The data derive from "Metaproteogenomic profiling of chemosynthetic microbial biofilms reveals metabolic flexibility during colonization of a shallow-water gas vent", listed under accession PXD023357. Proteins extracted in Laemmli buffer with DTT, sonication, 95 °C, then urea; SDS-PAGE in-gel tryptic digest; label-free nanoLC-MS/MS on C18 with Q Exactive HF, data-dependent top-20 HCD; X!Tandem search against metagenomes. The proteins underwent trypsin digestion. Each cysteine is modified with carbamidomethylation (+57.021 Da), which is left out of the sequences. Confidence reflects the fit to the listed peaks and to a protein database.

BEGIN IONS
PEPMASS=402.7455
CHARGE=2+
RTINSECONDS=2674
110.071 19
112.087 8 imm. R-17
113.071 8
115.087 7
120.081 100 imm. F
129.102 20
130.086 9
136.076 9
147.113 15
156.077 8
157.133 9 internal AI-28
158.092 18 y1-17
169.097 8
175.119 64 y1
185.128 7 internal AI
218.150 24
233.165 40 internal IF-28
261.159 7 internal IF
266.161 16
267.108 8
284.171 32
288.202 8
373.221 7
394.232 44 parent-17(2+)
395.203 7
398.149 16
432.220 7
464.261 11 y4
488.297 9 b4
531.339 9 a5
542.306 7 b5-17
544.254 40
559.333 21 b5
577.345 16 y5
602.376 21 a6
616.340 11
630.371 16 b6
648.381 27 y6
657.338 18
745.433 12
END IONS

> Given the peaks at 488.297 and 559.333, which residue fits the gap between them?
A difference of 71.036 is observed; it matches alanine (A), residue mass 71.037.

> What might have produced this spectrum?
RAIFAAR [high]

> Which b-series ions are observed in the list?
b4, b5 and b6.

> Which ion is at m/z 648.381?
At m/z 648.381: y6, corresponding to the last 6 residues (AIFAAR), charge 1+.

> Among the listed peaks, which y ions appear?
y1, y4, y5 and y6.